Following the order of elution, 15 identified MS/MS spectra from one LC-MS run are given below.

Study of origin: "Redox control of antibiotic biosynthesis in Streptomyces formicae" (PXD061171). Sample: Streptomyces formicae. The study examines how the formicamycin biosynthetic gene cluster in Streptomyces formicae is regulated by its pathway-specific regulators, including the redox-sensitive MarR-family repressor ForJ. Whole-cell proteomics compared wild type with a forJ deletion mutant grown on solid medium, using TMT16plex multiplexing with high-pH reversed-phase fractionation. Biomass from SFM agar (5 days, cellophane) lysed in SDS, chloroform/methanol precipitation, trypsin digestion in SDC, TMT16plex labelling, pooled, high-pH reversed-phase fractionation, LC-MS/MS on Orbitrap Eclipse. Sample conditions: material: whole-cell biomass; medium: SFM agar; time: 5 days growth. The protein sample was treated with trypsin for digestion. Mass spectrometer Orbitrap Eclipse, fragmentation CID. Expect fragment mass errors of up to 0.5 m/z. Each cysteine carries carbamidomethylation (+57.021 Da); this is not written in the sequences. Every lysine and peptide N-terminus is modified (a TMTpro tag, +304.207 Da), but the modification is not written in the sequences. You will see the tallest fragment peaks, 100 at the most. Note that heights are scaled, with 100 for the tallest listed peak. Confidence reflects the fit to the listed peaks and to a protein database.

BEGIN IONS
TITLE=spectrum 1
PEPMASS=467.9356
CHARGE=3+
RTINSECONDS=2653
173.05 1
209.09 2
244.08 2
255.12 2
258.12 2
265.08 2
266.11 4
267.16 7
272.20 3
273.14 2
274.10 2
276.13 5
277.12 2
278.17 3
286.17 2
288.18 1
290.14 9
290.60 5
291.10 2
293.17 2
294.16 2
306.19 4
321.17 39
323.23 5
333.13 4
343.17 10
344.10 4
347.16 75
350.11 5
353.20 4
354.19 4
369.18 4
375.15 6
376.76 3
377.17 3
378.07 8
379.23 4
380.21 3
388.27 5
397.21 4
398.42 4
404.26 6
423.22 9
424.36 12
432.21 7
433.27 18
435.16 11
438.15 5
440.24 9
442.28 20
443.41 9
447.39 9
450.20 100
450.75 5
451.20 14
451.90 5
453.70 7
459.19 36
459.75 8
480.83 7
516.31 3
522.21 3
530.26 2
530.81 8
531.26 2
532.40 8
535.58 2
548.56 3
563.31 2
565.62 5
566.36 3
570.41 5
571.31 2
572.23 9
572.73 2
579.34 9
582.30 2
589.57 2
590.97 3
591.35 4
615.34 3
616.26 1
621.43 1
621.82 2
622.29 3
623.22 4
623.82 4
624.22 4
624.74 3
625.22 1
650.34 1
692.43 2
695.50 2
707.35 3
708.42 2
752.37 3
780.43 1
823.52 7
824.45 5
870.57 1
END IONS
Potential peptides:
1) VQYGAHVAPR | 0.90
Molecular formula: C57[13C]7H101N17[15N]2O16 | Residues the ladder does not order: P9-R10
Interpreted peaks: {"y2": 272.20, "y5^2": 290.14, "y3": 343.17, "y7^2": 354.19, "b1": 404.26, "y4-18": 424.36, "y4": 442.28, "b2": 532.40, "y5": 579.34, "y6": 650.34, "y7": 707.35, "b4": 752.37, "b5": 823.52, "b5+i": 824.45}

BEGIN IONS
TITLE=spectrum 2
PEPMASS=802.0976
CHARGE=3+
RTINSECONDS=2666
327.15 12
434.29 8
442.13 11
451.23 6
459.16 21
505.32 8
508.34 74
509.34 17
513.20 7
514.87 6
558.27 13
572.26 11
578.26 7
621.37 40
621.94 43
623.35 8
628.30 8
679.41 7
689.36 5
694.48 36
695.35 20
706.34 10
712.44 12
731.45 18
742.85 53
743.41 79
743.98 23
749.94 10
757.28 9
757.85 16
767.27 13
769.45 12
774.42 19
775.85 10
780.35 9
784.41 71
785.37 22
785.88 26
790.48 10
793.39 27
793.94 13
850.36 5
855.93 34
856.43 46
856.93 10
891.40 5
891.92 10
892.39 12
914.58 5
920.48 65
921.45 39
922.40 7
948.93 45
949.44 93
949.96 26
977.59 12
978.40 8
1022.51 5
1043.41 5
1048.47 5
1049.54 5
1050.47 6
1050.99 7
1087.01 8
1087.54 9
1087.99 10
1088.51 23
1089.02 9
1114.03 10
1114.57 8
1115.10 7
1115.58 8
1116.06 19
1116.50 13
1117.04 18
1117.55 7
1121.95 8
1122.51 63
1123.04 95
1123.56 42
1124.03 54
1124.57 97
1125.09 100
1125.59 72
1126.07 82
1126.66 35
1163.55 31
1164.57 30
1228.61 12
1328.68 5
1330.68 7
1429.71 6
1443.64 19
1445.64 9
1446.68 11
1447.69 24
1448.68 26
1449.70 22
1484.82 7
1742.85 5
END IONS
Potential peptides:
1) GSEQVDGADKDADGK | 0.99
Molecular formula: C82[13C]21H169N21[15N]6O37 | Residues the ladder does not order: S2-E3, V5-D6, G7-A8, K10-D11
Interpreted peaks: {"y1-17": 434.29, "y1": 451.23, "y2": 508.34, "y2+i": 509.34, "b3": 578.26, "y6^2": 621.37, "y3": 623.35, "b4-17": 689.36, "y4": 694.48, "y4+i": 695.35, "b4": 706.34, "y9^2": 743.41, "y11^2": 850.36, "b11^2": 856.43, "b12^2": 891.92, "a6": 892.39, "b6": 920.48, "b6+i": 921.45, "b13^2": 949.44, "b7 or b14^2": 977.59, "y14^2": 1022.51, "b8": 1048.47, "b9": 1163.55, "y9": 1484.82}

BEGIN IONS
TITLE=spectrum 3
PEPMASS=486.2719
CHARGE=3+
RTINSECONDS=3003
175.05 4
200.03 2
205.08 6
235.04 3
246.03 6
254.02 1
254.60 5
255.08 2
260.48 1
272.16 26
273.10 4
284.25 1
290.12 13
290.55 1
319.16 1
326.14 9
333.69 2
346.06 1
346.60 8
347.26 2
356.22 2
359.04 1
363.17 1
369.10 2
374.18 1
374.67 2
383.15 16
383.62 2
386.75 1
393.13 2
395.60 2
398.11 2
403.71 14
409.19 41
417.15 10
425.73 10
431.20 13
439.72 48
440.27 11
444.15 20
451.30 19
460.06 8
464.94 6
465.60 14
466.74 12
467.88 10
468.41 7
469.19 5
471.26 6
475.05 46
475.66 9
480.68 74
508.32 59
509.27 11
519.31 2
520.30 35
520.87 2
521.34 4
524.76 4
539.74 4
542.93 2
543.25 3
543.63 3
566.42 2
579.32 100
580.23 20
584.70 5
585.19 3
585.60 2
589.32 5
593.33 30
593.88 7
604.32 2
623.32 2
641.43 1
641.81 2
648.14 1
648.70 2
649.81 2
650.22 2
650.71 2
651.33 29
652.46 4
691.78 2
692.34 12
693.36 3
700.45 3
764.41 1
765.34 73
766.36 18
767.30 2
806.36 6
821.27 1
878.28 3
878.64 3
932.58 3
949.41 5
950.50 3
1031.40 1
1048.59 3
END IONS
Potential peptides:
1) SGAMNIAVHPR | 0.99
Molecular formula: C56[13C]7H106N18[15N]2O17S | Residues the ladder does not order: S1-A3
Interpreted peaks: {"y1": 175.05, "y3^2": 205.08, "y4^2": 254.60, "y2": 272.16, "y5^2": 290.12, "b4^2": 326.14, "b5^2": 383.15, "y7^2": 403.71, "y3": 409.19, "b6^2": 439.72, "b7^2": 475.05, "y4": 508.32, "y4+i": 509.27, "b3": 520.30, "y5": 579.32, "y5+i": 580.23, "b9^2": 593.33, "a4": 623.32, "b4": 651.33, "b4+i": 652.46, "y6": 692.34, "y6+i": 693.36, "b5": 765.34, "b5+i": 766.36, "y7": 806.36, "b7": 949.41, "b7+i": 950.50, "b8": 1048.59}

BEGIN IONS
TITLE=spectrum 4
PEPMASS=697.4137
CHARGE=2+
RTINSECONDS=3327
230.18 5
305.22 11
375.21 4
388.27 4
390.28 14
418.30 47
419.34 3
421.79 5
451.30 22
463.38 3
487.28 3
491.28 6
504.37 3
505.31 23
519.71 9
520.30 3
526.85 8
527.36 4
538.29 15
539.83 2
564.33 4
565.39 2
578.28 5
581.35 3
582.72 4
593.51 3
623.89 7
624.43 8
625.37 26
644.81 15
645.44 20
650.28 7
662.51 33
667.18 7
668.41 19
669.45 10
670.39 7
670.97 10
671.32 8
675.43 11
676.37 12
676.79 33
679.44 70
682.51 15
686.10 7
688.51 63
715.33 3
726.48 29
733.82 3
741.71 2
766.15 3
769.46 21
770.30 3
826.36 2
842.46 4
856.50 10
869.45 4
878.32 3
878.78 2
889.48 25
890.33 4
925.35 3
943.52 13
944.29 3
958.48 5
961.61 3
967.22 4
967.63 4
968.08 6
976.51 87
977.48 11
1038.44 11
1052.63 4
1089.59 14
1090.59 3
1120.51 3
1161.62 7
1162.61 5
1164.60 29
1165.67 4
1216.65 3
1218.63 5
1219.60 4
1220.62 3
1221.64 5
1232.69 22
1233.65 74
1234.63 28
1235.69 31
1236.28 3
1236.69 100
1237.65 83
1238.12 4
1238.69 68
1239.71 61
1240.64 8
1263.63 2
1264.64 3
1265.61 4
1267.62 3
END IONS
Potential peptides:
1) LSYTSSK | 0.99
Molecular formula: C50[13C]14H106N10[15N]4O19 | Residues the ladder does not order: none
Interpreted peaks: {"a1": 390.28, "b1": 418.30, "b1+i": 419.34, "y1": 451.30, "b2-18": 487.28, "b2": 505.31, "y2-18": 520.30, "y2": 538.29, "y3": 625.37, "b3-18": 650.28, "b3": 668.41, "b3+i": 669.45, "precursor-18^2": 688.51, "y4": 726.48, "b4": 769.46, "b4+i": 770.30, "b5": 856.50, "y5": 889.48, "y5+i": 890.33, "b6": 943.52, "y6-18": 958.48, "y6": 976.51, "y6+i": 977.48}

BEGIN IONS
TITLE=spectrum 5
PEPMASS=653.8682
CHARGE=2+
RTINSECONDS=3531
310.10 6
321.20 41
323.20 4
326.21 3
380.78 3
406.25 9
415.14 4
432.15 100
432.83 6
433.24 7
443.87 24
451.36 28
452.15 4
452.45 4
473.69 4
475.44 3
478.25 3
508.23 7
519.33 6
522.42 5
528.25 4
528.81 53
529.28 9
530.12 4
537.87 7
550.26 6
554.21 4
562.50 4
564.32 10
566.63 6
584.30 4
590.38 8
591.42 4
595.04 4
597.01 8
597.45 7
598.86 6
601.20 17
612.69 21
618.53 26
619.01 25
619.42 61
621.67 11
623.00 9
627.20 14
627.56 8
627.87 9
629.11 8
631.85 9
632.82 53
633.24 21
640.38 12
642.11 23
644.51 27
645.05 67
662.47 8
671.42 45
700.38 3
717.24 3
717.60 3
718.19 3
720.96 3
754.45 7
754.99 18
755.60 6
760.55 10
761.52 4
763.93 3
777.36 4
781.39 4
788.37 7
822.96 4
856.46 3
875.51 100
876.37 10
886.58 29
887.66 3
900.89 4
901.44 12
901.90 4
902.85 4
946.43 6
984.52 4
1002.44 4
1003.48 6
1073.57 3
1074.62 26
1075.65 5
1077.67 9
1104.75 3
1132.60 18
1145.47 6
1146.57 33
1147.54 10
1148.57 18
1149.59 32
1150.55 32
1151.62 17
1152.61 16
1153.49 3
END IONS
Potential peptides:
1) TLAGLDAGER | 0.99
Molecular formula: C49[13C]7H96N14[15N]2O19 | Residues the ladder does not order: G4-L5
Interpreted peaks: {"b1": 406.25, "y4-17": 415.14, "y4": 432.15, "y9^2": 451.36, "b2": 519.33, "y5-18": 529.28, "a3": 562.50, "b3": 590.38, "b3+i": 591.42, "a4": 619.42, "precursor-18^2": 645.05, "y7-17": 700.38, "b5": 760.55, "b5+i": 761.52, "y8": 788.37, "b6": 875.51, "b6+i": 876.37, "y9": 901.44, "b7": 946.43, "b8": 1003.48, "b9": 1132.60}

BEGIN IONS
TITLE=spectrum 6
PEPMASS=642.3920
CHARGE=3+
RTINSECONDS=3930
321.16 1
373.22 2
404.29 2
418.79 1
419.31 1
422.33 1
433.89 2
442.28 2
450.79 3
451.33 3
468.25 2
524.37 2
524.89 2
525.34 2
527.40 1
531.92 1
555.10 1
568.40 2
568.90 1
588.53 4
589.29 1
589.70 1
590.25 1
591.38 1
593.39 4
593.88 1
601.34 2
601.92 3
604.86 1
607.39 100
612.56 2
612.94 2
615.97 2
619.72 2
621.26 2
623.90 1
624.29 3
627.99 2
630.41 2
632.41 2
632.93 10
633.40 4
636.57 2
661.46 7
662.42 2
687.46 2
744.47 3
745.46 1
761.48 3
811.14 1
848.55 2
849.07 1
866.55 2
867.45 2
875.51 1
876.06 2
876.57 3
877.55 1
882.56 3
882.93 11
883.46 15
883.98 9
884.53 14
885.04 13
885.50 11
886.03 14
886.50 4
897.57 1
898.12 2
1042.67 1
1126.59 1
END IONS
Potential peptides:
1) VALVGVGAAPIGSRPTR | 0.90
Molecular formula: C79[13C]7H150N24[15N]2O23 | Residues the ladder does not order: A2-L3, V6-A9, P10-R17
Interpreted peaks: {"b3": 588.53, "b4": 687.46, "b5": 744.47, "b5+i": 745.46, "y16^2": 761.48, "y8-17": 866.55, "b7-18": 882.56, "y8": 883.46}

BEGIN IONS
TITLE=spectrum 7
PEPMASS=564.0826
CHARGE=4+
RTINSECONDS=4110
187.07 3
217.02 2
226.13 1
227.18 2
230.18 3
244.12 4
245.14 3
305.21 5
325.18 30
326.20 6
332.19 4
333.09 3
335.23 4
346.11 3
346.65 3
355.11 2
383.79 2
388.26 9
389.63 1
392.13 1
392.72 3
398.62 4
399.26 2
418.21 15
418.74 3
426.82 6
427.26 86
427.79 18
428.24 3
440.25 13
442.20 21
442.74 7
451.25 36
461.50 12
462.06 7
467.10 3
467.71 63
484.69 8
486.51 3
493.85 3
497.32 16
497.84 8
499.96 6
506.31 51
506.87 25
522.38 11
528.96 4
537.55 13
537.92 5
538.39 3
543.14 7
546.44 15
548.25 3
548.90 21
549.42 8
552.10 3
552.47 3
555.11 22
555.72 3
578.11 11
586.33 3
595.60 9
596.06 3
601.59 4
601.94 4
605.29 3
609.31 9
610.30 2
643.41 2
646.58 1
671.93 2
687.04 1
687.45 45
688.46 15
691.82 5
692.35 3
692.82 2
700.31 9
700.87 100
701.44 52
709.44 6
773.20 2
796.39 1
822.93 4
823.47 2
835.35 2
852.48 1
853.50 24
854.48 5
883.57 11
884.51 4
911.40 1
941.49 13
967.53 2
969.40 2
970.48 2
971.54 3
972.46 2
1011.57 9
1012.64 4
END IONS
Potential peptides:
1) GVTFSDGKPFSAK | 0.99
Molecular formula: C85[13C]21H168N18[15N]6O28 | Residues the ladder does not order: G1-V2, T3-F4, S5-K8, P9-F10
Interpreted peaks: {"y5^2": 427.26, "y1": 451.25, "b2": 461.50, "y2": 522.38, "y3": 609.31, "y3+i": 610.30, "b8^2": 700.87, "b4": 709.44, "y5": 853.50, "y5+i": 854.48}

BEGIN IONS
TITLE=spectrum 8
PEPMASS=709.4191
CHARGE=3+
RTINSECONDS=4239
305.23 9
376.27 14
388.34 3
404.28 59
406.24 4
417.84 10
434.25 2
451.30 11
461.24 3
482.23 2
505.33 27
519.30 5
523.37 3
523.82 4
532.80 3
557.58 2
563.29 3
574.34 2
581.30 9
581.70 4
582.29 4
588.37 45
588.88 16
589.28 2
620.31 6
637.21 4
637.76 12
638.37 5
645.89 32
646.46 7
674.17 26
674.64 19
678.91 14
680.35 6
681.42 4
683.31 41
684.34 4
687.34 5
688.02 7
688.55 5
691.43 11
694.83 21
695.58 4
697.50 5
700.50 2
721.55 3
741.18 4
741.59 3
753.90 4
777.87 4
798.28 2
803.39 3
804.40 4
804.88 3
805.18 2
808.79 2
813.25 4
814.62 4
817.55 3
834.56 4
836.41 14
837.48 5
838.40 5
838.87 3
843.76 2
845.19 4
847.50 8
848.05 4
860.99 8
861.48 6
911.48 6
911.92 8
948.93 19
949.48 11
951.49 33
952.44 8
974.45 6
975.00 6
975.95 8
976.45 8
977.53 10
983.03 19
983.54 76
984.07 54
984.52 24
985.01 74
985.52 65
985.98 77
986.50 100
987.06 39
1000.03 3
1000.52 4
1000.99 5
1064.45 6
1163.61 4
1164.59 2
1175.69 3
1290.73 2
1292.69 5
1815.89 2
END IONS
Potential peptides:
1) TLTTDDLVELNRK | 0.90
Molecular formula: C80[13C]14H162N20[15N]4O30 | Residues the ladder does not order: T4-D5, L10-R12
Interpreted peaks: {"b1": 406.24, "y4^2": 417.84, "y1-17": 434.25, "y1": 451.30, "b2": 519.30, "b7^2": 532.80, "y7^2": 588.37, "b3": 620.31, "b9-18^2 or y8-17^2": 637.76, "y8^2": 645.89, "y10^2": 753.90, "y11^2": 804.40, "y4-17": 817.55, "y4": 834.56, "b5": 836.41, "b5+i": 837.48, "y12^2": 860.99, "b6": 951.49, "b6+i": 952.44, "b7": 1064.45, "b8": 1163.61, "b8+i": 1164.59, "y7": 1175.69, "y8": 1290.73, "b9": 1292.69}

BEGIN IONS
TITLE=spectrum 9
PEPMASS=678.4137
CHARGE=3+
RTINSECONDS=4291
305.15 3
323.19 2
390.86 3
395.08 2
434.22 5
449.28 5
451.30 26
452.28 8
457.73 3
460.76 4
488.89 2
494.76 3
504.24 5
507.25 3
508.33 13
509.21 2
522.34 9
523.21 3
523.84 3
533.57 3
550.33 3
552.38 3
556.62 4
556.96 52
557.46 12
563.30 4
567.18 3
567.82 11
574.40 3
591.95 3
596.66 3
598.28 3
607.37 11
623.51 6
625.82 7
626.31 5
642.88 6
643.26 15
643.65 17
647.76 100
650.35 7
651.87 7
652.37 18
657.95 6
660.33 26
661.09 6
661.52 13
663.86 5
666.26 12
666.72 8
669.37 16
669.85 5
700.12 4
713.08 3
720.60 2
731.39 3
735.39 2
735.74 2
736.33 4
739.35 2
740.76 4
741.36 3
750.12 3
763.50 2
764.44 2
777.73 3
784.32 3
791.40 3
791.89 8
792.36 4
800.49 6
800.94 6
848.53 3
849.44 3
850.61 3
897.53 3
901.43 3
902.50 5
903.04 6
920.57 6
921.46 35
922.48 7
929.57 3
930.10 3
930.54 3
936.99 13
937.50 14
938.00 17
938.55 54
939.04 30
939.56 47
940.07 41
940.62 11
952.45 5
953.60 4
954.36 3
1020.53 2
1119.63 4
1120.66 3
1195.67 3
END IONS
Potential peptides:
1) ETGLTDVVPRPLK | 0.99
Molecular formula: C79[13C]14H159N19[15N]4O26 | Residues the ladder does not order: E1-D6, P9-L12
Interpreted peaks: {"y1": 451.30, "y1+i": 452.28, "y7^2": 556.96, "b6": 921.46, "b6+i": 922.48, "b7": 1020.53, "b8": 1119.63, "b8+i": 1120.66}

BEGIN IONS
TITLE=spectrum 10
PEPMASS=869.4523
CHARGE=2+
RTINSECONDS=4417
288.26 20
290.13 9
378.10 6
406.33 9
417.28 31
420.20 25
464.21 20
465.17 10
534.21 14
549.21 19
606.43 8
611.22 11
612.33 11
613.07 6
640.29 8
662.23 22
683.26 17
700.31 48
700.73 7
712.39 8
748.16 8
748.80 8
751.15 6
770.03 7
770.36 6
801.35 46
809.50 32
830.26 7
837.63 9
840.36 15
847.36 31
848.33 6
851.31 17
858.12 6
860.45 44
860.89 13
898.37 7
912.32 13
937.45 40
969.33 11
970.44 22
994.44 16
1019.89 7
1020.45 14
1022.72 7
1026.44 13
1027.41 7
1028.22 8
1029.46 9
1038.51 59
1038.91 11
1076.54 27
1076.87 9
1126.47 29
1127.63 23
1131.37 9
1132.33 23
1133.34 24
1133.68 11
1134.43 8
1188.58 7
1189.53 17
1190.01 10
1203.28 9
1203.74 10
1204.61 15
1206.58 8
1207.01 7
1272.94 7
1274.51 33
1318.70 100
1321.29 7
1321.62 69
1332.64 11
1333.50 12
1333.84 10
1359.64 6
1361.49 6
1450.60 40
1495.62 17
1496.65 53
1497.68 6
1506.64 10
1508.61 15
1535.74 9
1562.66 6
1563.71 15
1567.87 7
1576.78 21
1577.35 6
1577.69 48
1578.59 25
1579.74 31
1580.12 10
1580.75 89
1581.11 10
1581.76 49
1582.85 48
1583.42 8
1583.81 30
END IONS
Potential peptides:
1) DELFQTPADELR | 0.99
Molecular formula: C70[13C]7H121N17[15N]2O26 | Residues the ladder does not order: P7-A8
Interpreted peaks: {"y2": 288.26, "y3": 417.28, "b1": 420.20, "b2": 549.21, "b3": 662.23, "y6-17": 683.26, "y6": 700.31, "y7": 801.35, "b4": 809.50, "precursor-18^2": 860.45, "b5": 937.45, "b6-18": 1020.45, "b6": 1038.51, "y9": 1076.54, "b8-18": 1188.58, "y10 or b8-17": 1189.53, "b8": 1206.58, "y11": 1318.70, "b9": 1321.62, "b10": 1450.60, "a11": 1535.74, "b11": 1563.71}

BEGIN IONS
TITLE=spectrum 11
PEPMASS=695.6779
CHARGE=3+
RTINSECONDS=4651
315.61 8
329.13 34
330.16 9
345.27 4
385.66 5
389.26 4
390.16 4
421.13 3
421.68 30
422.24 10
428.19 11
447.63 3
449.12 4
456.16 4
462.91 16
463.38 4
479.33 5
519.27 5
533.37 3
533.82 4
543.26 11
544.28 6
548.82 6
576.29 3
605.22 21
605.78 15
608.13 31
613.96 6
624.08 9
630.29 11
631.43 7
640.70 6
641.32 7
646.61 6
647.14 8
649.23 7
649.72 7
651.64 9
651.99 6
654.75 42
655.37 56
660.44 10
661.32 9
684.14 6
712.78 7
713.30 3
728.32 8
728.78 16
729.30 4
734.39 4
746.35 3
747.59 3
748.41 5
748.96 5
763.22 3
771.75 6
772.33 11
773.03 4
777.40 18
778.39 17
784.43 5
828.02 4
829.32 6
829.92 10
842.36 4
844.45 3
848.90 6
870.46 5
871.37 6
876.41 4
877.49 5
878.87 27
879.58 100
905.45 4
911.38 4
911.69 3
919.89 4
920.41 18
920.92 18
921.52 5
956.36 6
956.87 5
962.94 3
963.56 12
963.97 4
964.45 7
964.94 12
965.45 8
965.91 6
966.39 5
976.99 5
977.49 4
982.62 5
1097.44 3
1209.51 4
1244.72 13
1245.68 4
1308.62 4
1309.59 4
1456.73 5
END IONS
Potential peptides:
1) TNDQMSDLVFSDVPGR | 0.90
Molecular formula: C82[13C]7H142N22[15N]2O31S | Residues the ladder does not order: T1-L8, P14-R16
Interpreted peaks: {"y6^2": 315.61, "y3": 329.13, "y4": 428.19, "y5": 543.26, "b8^2": 605.22, "y6": 630.29, "b9^2": 654.75, "b10^2": 728.78, "b4-17": 746.35, "b11^2": 772.33, "y7": 777.40, "b12^2": 829.32, "b13^2": 878.87, "b8": 1209.51, "b9": 1308.62}

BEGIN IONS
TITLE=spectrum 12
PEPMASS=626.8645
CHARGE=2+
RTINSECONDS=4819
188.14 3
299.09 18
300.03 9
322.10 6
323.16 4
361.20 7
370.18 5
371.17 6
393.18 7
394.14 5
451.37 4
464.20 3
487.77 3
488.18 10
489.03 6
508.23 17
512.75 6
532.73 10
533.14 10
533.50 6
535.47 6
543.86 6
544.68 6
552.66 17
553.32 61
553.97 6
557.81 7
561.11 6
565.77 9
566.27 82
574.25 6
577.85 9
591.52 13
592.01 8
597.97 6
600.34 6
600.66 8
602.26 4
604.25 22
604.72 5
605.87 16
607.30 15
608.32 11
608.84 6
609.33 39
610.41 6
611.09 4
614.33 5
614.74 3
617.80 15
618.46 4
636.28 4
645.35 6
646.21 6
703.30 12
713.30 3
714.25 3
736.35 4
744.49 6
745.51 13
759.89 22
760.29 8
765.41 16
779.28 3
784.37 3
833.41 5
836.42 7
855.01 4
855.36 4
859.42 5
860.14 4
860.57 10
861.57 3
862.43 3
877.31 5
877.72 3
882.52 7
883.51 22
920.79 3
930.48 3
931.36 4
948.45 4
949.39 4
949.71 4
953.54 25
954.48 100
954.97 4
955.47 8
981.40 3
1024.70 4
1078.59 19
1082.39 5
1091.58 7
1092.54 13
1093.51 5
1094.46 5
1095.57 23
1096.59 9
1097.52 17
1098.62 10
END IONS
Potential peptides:
1) ALFEAIER | 0.90
Molecular formula: C51[13C]7H94N12[15N]2O16 | Residues the ladder does not order: A1-F3, I6-E7
Interpreted peaks: {"y4": 488.18, "precursor-18^2": 617.80, "b3": 636.28, "b4": 765.41, "b5": 836.42, "y7-18": 859.42, "b7": 1078.59}

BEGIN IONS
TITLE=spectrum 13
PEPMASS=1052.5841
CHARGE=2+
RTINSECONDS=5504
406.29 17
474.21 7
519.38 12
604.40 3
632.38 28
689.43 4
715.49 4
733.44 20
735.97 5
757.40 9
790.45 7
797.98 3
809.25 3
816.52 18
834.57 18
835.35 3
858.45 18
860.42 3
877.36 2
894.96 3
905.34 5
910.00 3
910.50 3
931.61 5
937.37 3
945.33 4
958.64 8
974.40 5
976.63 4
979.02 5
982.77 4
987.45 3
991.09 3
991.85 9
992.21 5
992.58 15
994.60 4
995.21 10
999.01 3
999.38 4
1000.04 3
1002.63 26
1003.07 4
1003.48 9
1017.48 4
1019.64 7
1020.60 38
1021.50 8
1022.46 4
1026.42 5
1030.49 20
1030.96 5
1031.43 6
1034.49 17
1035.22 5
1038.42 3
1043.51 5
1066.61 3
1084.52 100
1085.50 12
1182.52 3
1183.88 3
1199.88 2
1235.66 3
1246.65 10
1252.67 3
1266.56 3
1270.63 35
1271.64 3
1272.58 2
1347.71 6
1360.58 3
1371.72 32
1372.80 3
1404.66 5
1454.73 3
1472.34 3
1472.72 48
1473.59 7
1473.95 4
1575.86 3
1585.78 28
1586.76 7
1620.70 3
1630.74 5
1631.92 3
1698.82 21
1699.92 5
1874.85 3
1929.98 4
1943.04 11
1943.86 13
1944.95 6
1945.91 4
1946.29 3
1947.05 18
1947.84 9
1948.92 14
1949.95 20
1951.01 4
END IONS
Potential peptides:
1) TLLTTWPETGPESLVR | 0.99
Molecular formula: C89[13C]7H155N21[15N]2O29 | Residues the ladder does not order: P11-E12, S13-V15
Interpreted peaks: {"b1": 406.29, "y4": 474.21, "b2": 519.38, "a3": 604.40, "b3": 632.38, "b4-18": 715.49, "b4": 733.44, "y7": 757.40, "b5-18": 816.52, "b5": 834.57, "y8": 858.45, "y9": 987.45, "a6": 992.58, "b6-18": 1002.63, "b6": 1020.60, "b6+i": 1021.50, "y10-18": 1066.61, "y10": 1084.52, "y10+i": 1085.50, "b8": 1246.65, "y11-18": 1252.67, "y11": 1270.63, "y11+i": 1271.64, "b9": 1347.71, "y12": 1371.72, "y12+i": 1372.80, "b10": 1404.66, "y13-18": 1454.73, "y13": 1472.72, "y13+i": 1473.59, "y14": 1585.78, "y14+i": 1586.76, "b12": 1630.74, "b12+i": 1631.92, "y15": 1698.82, "b15": 1929.98}

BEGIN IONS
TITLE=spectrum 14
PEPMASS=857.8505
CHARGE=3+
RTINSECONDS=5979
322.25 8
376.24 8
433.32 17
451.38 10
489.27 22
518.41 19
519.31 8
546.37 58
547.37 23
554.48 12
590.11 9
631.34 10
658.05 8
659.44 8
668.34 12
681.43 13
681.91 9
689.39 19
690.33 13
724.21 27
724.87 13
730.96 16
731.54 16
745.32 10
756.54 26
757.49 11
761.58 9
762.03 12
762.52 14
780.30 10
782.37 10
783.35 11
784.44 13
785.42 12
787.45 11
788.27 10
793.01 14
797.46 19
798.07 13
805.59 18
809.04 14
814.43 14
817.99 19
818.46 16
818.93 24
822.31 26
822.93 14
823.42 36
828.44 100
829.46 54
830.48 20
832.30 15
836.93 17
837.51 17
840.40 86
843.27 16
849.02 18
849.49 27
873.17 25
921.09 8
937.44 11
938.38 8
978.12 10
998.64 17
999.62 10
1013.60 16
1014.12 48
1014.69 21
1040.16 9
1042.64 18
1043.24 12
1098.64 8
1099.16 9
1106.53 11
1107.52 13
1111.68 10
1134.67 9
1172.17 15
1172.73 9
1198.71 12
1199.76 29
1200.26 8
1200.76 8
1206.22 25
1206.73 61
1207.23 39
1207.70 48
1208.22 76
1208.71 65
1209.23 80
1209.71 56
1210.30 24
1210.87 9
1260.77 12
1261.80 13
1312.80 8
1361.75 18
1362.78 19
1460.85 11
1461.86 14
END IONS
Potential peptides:
1) AGIPLIEIVTKPIEGAGER | 0.99
Molecular formula: C104[13C]14H201N25[15N]4O33 | Residues the ladder does not order: P4-L5, I6-E7, G15-G17, E18-R19
Interpreted peaks: {"b1": 376.24, "b2": 433.32, "y5": 489.27, "a3": 518.41, "b3": 546.37, "b3+i": 547.37, "y9^2": 631.34, "y10^2": 681.43, "y11^2": 730.96, "b5": 756.54, "b5+i": 757.49, "y12^2": 787.45, "y8": 828.44, "y8+i": 829.46, "b12^2": 921.09, "b13^2": 978.12, "b7": 998.64, "b7+i": 999.62, "y16^2": 1013.60, "b14^2": 1042.64, "y18^2": 1098.64, "b8": 1111.68, "b17^2": 1134.67, "y9": 1260.77, "y10": 1361.75, "y10+i": 1362.78, "y11": 1460.85}

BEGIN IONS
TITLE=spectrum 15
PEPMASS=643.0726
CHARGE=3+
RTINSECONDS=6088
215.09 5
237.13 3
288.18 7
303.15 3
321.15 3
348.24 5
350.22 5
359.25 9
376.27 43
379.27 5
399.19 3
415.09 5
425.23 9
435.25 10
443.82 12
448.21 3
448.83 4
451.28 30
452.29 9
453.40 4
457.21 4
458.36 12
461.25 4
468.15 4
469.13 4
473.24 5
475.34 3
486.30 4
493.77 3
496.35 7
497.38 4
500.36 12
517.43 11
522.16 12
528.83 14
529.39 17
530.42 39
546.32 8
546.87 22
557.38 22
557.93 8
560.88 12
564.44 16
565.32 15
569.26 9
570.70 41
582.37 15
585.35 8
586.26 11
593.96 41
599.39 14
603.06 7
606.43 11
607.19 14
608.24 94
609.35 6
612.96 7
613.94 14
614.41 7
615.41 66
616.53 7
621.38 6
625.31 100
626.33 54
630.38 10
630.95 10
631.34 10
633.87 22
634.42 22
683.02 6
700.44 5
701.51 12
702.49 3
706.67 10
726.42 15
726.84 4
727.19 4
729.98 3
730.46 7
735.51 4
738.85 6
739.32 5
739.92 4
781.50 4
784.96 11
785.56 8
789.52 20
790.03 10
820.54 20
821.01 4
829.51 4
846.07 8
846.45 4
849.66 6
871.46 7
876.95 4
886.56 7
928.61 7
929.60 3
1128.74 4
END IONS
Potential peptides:
1) AIVIGAGIGGLATAVALR | 0.90
Molecular formula: C81[13C]7H156N22[15N]2O23 | Residues the ladder does not order: I2-G5, L11-A12, L17-R18
Interpreted peaks: {"y2": 288.18, "a1": 348.24, "y3": 359.25, "b1": 376.27, "y4": 458.36, "a2": 461.25, "b9^2": 528.83, "y5": 529.39, "b10^2": 557.38, "y13^2": 585.35, "y14^2 or b11^2": 613.94, "y6": 630.38, "y7 or b4": 701.51, "b14-18^2": 726.42, "b15^2": 784.96, "b16^2": 820.54, "b6": 829.51, "y9": 871.46, "b7": 886.56, "y10": 928.61, "y10+i": 929.60}